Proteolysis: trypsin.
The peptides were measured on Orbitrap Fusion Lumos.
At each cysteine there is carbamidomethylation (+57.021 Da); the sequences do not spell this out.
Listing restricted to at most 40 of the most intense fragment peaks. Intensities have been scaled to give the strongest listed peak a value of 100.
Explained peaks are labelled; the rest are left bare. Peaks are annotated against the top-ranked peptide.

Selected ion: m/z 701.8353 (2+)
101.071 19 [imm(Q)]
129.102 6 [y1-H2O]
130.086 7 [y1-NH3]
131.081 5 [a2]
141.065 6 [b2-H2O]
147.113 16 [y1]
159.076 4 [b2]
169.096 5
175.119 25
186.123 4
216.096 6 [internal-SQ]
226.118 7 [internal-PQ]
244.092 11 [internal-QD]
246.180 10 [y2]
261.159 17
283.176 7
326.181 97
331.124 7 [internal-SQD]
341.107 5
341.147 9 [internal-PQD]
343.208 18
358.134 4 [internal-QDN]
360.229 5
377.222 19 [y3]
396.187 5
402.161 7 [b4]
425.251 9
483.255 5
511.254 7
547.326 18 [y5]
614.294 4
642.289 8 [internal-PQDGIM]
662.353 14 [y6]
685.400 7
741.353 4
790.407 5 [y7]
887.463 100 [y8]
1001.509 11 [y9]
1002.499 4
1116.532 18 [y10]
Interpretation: ASQDNPQDGIMVK
Conf.: 99%
Other possibilities: none close
Modified residues: none | Matched intensity: 58% | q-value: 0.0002